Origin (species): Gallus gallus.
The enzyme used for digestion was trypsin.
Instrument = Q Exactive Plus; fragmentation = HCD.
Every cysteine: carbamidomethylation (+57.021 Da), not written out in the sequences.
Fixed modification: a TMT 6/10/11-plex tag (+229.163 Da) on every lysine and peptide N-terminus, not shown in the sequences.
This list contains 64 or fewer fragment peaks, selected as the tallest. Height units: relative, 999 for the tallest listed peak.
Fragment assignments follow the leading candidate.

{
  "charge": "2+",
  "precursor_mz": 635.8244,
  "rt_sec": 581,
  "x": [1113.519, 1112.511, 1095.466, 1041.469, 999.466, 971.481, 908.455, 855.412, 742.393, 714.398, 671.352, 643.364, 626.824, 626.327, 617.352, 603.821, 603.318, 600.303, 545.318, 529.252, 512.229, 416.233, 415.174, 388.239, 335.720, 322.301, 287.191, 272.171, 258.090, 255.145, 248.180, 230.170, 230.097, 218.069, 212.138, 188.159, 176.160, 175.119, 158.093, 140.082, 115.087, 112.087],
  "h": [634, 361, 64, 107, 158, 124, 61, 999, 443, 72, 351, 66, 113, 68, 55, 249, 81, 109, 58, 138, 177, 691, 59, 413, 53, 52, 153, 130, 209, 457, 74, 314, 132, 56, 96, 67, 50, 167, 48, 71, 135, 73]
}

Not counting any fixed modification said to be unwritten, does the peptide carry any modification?
No, there is none to report.

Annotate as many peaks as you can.
112.09 (imm. R-NH3), 158.09 (y1-NH3+), 175.12 (y1+), 230.10 (internal PC-CO), 230.17 (whole tag), 255.15 (y2-NH3+), 258.09 (internal PC), 272.17 (y2+), 287.19 (b1+), 388.24 (a2+), 415.17 (y3-NH3+), 416.23 (b2+), 512.23 (y4-NH3+), 529.25 (y4+), 626.82 (p-H2O++), 643.36 (a5+), 671.35 (b5+), 714.40 (a6+), 742.39 (b6+), 855.41 (y8+), 971.48 (a8+), 999.47 (b8+)

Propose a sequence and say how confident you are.
GEPSAAPCPR - high, 99%

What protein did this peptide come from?
AT-hook transcription factor (AKNA, A0A8V1AFZ7), residues 1001 to 1010.

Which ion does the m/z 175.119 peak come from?
The peak at m/z 175.119 is assigned to y1+, which represents the last residue (R), charge 1+.

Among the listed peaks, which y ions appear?
y1, y2, y4 and y8.